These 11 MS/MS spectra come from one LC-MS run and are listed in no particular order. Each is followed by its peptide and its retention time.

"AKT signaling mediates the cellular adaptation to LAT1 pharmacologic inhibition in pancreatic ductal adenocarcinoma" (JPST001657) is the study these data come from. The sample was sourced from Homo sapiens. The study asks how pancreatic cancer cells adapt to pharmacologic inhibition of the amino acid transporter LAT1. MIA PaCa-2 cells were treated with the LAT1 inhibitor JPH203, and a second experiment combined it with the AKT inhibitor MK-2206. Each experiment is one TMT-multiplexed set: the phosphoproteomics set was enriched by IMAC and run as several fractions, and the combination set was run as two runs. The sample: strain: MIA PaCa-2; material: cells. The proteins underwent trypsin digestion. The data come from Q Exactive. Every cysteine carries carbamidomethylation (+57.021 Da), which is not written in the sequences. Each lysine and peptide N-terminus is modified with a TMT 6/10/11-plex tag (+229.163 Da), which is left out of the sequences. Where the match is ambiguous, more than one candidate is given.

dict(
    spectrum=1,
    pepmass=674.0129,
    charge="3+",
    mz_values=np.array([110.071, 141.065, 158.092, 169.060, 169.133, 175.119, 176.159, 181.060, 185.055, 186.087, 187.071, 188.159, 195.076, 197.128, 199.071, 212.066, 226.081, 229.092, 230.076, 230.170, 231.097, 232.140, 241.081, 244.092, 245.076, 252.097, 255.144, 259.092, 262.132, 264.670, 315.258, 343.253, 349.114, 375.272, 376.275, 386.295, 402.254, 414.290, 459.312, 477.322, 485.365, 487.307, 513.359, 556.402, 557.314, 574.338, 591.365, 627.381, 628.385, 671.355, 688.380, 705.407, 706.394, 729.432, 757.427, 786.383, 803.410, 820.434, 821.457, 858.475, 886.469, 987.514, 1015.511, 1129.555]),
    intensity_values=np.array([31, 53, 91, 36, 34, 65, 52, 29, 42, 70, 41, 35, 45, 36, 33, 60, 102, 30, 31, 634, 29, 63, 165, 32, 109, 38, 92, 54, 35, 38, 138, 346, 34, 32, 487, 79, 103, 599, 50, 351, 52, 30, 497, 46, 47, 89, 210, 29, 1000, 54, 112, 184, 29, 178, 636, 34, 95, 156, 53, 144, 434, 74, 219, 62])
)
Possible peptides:
* LAVDEEENADNNTK: firm, 99%
Peaks accounted for: {"NA-CO internal": 158.092, "NA internal": 186.087, "AD internal": 187.071, "EN-H2O internal": 226.081, "NN internal": 229.092, "DN internal": 230.076, "tag ion": 230.170, "EE-CO internal": 231.097, "EE-H2O internal": 241.081, "EN internal": 244.092, "DE internal": 245.076, "EE internal": 259.092, "a1": 315.258, "b1": 343.253, "y1": 376.275, "a2": 386.295, "b2": 414.290, "y2-H2O": 459.312, "y2": 477.322, "a3": 485.365, "b3": 513.359, "y3-NH3": 574.338, "y3": 591.365, "b4": 628.385, "y4-NH3": 688.380, "y4": 705.407, "a5": 729.432, "b5": 757.427, "y5-NH3": 803.410, "y5": 820.434, "a6": 858.475, "b6": 886.469, "a7": 987.514, "b7": 1015.511, "b8": 1129.555}
Elution time: 75.1 minutes

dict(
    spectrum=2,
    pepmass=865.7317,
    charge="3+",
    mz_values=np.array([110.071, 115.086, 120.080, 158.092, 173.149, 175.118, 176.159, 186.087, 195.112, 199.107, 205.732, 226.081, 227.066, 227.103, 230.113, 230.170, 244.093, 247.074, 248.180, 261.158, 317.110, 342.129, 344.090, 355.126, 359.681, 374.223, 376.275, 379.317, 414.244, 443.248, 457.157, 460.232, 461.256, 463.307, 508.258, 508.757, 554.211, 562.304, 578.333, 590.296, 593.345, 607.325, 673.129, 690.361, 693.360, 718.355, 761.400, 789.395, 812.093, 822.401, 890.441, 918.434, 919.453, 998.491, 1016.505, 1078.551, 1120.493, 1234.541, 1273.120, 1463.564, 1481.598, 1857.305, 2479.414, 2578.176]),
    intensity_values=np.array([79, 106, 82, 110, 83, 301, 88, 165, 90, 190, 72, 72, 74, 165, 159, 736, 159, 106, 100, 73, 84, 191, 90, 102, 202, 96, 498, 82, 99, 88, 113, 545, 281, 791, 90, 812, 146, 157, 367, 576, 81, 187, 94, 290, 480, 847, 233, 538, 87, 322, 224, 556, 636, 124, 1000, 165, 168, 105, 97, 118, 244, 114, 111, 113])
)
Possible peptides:
* GSSEQAESDNMDVPPEDDSK: firm, 99%
Peaks accounted for: {"PP internal": 195.112, "PE-CO internal": 199.107, "PE internal": 227.103, "tag ion": 230.170, "MD internal": 247.074, "SDN internal": 317.110, "PED internal": 342.129, "b2": 374.223, "y1": 376.275, "b3-H2O": 443.248, "PEDD internal": 457.157, "y6²⁺": 460.232, "b3": 461.256, "y2": 463.307, "y7²⁺": 508.757, "PPEDD internal": 554.211, "a4": 562.304, "y3": 578.333, "b4": 590.296, "a5": 690.361, "y4": 693.360, "b5": 718.355, "a6": 761.400, "b6": 789.395, "y5": 822.401, "a7": 890.441, "b7": 918.434, "y6": 919.453, "y7-H2O": 998.491, "y7": 1016.505, "b9": 1120.493, "b10": 1234.541, "b12-NH3": 1463.564}
Elution time: 78.1 minutes

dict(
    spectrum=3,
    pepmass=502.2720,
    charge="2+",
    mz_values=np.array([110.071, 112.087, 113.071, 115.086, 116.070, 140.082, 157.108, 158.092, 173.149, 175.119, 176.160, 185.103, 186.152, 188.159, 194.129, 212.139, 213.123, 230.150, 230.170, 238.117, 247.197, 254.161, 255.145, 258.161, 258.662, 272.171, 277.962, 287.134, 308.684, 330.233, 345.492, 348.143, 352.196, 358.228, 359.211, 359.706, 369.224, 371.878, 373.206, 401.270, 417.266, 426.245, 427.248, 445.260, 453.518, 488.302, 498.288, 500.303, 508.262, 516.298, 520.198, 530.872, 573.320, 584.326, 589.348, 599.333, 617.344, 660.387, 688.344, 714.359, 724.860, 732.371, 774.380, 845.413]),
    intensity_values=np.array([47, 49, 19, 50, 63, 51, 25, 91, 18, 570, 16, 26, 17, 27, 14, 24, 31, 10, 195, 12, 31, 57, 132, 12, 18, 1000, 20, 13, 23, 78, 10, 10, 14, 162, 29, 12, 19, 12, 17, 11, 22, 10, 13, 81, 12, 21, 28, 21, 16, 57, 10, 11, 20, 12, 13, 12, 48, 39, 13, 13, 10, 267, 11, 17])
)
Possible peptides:
* QSATDPR: firm, 99%
Peaks accounted for: {"imm. R-NH3": 112.087, "y1-H2O": 157.108, "y1-NH3": 158.092, "y1": 175.119, "tag ion": 230.170, "y2-H2O": 254.161, "y2-NH3": 255.145, "y2": 272.171, "a1": 330.233, "b1": 358.228, "a2": 417.266, "b2-H2O": 427.248, "b2": 445.260, "a3": 488.302, "b3-H2O": 498.288, "b3": 516.298, "a4": 589.348, "b4-H2O": 599.333, "b4": 617.344, "b5-H2O": 714.359, "b5": 732.371}
Elution time: 30.6 minutes

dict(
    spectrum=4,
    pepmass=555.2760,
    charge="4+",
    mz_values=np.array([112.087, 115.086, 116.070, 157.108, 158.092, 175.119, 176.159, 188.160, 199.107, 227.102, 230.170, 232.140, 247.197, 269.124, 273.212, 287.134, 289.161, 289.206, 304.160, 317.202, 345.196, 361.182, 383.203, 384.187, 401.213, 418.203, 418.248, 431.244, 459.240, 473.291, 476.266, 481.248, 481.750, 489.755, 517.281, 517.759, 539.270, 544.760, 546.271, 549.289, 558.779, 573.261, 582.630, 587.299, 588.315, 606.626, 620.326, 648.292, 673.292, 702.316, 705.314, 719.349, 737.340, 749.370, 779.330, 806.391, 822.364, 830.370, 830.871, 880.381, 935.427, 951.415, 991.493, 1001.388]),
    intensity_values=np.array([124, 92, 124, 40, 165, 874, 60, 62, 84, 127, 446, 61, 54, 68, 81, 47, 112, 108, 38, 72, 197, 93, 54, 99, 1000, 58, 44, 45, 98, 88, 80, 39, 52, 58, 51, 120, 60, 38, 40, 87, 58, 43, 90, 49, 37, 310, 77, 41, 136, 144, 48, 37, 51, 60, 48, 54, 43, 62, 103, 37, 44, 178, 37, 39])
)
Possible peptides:
* DNQDREENDKDPER: firm, 99%
Peaks accounted for: {"imm. R-NH3": 112.087, "y1-H2O": 157.108, "y1-NH3": 158.092, "y1": 175.119, "PE-CO internal": 199.107, "PE internal": 227.102, "tag ion": 230.170, "y2-NH3": 287.134, "y2": 304.160, "a1": 317.202, "b1": 345.196, "y3-H2O": 383.203, "y3-NH3": 384.187, "y3": 401.213, "a2": 431.244, "b2": 459.240, "DK internal": 473.291, "b3": 587.299, "DKD internal": 588.315, "b11³⁺": 606.626, "b9²⁺": 673.292, "b4": 702.316}
Further peaks fit a co-eluting peptide: TSMAEGER [z=2] - y3 361.182, b2 418.248, b3 549.289, b4 620.326, b5 749.370, y7 779.330, b6 806.391, b7 935.427
Elution time: 41.8 minutes

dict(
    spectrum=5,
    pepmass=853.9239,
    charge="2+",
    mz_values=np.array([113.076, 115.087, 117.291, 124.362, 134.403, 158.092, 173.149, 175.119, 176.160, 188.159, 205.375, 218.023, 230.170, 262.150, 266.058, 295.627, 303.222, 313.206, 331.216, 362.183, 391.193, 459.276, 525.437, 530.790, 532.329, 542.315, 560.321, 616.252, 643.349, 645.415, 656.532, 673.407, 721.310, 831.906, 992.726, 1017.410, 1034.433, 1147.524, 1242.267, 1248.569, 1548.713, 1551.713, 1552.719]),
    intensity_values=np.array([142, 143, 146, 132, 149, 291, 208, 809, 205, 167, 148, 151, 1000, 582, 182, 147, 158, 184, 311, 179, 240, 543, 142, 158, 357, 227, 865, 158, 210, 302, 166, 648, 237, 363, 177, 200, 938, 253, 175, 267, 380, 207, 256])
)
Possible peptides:
* TQTLPSENSEESR: firm, 99%
Peaks accounted for: {"y1-NH3": 158.092, "y1": 175.119, "tag ion": 230.170, "y2": 262.150, "a1": 303.222, "b1": 331.216, "y3": 391.193, "b2": 459.276, "a3": 532.329, "b3-H2O": 542.315, "b3": 560.321, "a4": 645.415, "b4": 673.407, "y6": 721.310, "y9-NH3": 1017.410, "y9": 1034.433, "y10": 1147.524, "y11": 1248.569}
Elution time: 54.9 minutes

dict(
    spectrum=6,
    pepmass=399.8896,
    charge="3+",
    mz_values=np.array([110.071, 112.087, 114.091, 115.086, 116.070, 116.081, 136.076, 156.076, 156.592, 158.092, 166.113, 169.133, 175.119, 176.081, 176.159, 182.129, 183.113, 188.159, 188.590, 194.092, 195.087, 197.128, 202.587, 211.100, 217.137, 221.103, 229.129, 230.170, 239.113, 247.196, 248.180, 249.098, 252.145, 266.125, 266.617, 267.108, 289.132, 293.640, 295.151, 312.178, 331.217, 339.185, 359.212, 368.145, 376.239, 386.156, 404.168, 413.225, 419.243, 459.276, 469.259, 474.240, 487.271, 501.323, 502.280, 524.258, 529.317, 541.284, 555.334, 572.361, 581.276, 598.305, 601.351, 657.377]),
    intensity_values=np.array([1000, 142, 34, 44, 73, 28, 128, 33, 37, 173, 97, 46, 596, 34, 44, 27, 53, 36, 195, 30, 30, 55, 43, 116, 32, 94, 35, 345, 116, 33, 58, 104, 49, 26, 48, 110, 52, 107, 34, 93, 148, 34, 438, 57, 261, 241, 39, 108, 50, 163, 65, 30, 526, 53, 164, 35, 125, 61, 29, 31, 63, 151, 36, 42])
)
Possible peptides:
* EQIGQTHR: firm, 99%
Peaks accounted for: {"imm. H": 110.071, "imm. R-NH3": 112.087, "y2²⁺": 156.592, "y1-NH3": 158.092, "y1": 175.119, "TH-H2O internal": 221.103, "tag ion": 230.170, "TH internal": 239.113, "y2-NH3": 295.151, "y2": 312.178, "a1": 331.217, "b1": 359.212, "y3": 413.225, "a2": 459.276, "b2-H2O": 469.259, "b2": 487.271, "y4-NH3": 524.258, "y4": 541.284, "a3": 572.361, "y5-NH3": 581.276, "y5": 598.305, "b4": 657.377}
Elution time: 35.3 minutes

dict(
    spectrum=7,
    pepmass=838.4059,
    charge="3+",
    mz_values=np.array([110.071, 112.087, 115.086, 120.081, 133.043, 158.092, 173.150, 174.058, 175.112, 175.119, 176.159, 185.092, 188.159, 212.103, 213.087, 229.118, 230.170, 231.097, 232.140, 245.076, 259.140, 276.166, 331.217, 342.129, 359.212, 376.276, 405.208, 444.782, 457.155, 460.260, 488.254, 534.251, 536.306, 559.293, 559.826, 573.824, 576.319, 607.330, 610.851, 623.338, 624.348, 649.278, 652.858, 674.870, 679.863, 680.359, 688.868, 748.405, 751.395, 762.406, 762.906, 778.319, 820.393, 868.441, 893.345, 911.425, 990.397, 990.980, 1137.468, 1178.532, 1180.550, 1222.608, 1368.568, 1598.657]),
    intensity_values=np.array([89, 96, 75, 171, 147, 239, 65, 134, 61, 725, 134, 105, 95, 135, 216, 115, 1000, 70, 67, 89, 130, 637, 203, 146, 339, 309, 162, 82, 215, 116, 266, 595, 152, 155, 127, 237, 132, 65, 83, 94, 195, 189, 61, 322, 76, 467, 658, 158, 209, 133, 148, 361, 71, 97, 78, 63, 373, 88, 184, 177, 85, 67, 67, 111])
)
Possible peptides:
* EEAKTETEFPDEDEETR: firm, 99%
Peaks accounted for: {"imm. R-NH3": 112.087, "imm. F": 120.081, "y1-NH3": 158.092, "y1": 175.119, "PD-CO internal": 185.092, "PD internal": 213.087, "tag ion": 230.170, "TE internal": 231.097, "DE internal": 245.076, "y2-NH3": 259.140, "y2": 276.166, "a1": 331.217, "PDE internal": 342.129, "b1": 359.212, "y3": 405.208, "PDED internal": 457.155, "a2": 460.260, "b2": 488.254, "y4": 534.251, "b3": 559.293, "b6²⁺": 573.824, "b7²⁺": 624.348, "y5": 649.278, "b8-H2O²⁺": 679.863, "b8-NH3²⁺": 680.359, "b8²⁺": 688.868, "b9²⁺": 762.406, "b9²⁺ iso1": 762.906, "y6": 778.319, "b11²⁺": 868.441, "y7": 893.345, "y8": 990.397, "y9": 1137.468}
Elution time: 73.5 minutes

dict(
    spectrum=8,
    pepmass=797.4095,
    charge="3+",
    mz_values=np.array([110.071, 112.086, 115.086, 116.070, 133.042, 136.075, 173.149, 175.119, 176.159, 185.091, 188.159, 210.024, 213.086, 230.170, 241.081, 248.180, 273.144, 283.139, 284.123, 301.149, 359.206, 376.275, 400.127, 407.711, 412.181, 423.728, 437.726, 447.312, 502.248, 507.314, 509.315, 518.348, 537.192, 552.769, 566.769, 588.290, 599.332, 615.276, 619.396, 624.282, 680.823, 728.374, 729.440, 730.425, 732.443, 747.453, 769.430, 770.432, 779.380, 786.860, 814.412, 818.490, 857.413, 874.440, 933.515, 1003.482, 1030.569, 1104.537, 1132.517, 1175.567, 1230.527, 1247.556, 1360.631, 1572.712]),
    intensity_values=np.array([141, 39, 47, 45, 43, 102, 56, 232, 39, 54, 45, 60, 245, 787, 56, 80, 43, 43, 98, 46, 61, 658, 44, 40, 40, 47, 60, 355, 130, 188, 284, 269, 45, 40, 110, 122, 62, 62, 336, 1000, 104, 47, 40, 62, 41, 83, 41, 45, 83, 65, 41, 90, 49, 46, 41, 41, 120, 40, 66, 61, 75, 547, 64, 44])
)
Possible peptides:
* RTEEEEEDLPDAQTAAK: firm, 99%
Peaks accounted for: {"imm. R-NH3": 112.086, "PD-CO internal": 185.091, "PD internal": 213.086, "tag ion": 230.170, "AQT-H2O internal": 283.139, "PDA internal": 284.123, "AQT internal": 301.149, "y1": 376.275, "PDAQ internal": 412.181, "b5²⁺": 437.726, "y2": 447.312, "b6²⁺": 502.248, "y3": 518.348, "b7²⁺": 566.769, "b3-NH3": 599.332, "b8-H2O²⁺": 615.276, "y4": 619.396, "b8²⁺": 624.282, "b9²⁺": 680.823, "b4-NH3": 728.374, "y5-H2O": 729.440, "y5-NH3": 730.425, "y5": 747.453, "b11²⁺": 786.860, "y6": 818.490, "b5-NH3": 857.413, "b5": 874.440, "y7": 933.515, "b6": 1003.482, "y8": 1030.569, "b8-NH3": 1230.527, "b8": 1247.556, "b9": 1360.631, "b11": 1572.712}
Elution time: 70.0 minutes

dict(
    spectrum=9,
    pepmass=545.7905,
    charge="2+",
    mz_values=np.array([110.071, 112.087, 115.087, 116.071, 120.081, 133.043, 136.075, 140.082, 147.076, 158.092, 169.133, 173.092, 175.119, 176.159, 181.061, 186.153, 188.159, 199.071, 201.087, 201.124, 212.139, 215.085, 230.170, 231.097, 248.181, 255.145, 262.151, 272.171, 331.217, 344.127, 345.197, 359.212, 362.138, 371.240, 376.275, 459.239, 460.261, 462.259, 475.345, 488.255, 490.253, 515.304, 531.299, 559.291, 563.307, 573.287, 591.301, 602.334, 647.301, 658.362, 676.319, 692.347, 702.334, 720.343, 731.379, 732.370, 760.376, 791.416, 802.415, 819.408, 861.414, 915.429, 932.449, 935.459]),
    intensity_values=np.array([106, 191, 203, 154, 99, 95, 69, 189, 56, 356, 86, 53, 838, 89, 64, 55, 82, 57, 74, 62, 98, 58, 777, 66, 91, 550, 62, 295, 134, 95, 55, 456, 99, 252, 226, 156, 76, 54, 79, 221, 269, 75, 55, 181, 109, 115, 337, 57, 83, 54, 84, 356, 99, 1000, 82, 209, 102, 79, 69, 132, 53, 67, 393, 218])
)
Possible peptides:
* EMTEVPR: firm, 99%
Peaks accounted for: {"imm. R-NH3": 112.087, "y1-NH3": 158.092, "y1": 175.119, "tag ion": 230.170, "TE internal": 231.097, "y2-NH3": 255.145, "y2": 272.171, "a1": 331.217, "MTE-H2O internal": 344.127, "b1": 359.212, "MTE internal": 362.138, "y3": 371.240, "a2": 462.259, "b2": 490.253, "a3": 563.307, "b3-H2O": 573.287, "b3": 591.301, "a4": 692.347, "b4-H2O": 702.334, "b4": 720.343, "y6": 732.370, "a5": 791.416, "b5": 819.408}
Elution time: 59.6 minutes

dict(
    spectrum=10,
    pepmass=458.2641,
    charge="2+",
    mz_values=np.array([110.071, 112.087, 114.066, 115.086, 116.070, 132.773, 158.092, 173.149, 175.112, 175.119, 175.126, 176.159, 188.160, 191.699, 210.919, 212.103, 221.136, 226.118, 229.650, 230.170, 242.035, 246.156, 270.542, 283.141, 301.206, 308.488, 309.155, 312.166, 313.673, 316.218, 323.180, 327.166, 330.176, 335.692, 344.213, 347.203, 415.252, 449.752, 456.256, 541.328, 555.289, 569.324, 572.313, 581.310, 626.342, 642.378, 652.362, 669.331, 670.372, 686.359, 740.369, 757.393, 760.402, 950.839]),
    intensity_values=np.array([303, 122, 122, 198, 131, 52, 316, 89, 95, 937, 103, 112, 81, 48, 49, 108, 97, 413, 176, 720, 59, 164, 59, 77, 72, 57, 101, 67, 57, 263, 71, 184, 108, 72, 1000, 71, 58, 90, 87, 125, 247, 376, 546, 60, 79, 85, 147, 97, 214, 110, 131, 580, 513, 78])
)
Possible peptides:
* NAGPTAR: good, 95%
Peaks accounted for: {"imm. R-NH3": 112.087, "y1-NH3": 158.092, "y1": 175.119, "AGP internal": 226.118, "tag ion": 230.170, "y2": 246.156, "a1": 316.218, "AGPT internal": 327.166, "y3-NH3": 330.176, "b1": 344.213, "y3": 347.203, "b2": 415.252, "precursor-NH3²⁺": 449.752, "a4": 541.328, "y6-NH3": 555.289, "b4": 569.324, "y6": 572.313, "a5": 642.378, "b5-H2O": 652.362, "b5": 670.372}
Elution time: 28.2 minutes

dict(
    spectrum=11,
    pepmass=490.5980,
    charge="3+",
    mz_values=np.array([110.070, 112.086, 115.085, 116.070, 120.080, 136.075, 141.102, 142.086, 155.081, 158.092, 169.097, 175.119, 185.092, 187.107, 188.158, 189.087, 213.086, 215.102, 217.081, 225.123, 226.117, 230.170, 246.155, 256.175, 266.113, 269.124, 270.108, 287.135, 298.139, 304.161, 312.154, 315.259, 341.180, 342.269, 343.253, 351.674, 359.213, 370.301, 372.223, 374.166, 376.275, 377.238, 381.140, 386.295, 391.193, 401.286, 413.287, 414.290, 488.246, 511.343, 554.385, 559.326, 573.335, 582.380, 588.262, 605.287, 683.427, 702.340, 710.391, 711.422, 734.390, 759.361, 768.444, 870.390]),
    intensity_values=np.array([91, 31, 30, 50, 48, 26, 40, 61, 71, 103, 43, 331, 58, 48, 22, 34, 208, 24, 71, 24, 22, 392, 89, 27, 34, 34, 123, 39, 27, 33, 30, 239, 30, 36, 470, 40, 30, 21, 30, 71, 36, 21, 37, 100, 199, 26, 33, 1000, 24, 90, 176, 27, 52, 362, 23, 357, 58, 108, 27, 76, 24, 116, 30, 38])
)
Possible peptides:
* IAPAEGPDVSER: firm, 99%
Peaks accounted for: {"imm. R-NH3": 112.086, "AP-CO internal": 141.102, "GP internal": 155.081, "y1-NH3": 158.092, "AP internal": 169.097, "y1": 175.119, "PD-CO internal": 185.092, "VS internal": 187.107, "SE-CO internal": 189.087, "PD internal": 213.086, "DV internal": 215.102, "SE internal": 217.081, "tag ion": 230.170, "GPD internal": 270.108, "y2-NH3": 287.135, "PAE internal": 298.139, "y2": 304.161, "PDV internal": 312.154, "a1": 315.259, "b1": 343.253, "y6²⁺": 351.674, "y3-NH3": 374.166, "a2": 386.295, "y3": 391.193, "b2": 414.290, "b3": 511.343, "a4": 554.385, "b4": 582.380, "y5-NH3": 588.262, "y5": 605.287, "a5": 683.427, "y6": 702.340, "b5": 711.422, "y7": 759.361, "b6": 768.444, "y8-H2O": 870.390}
Elution time: 68.0 minutes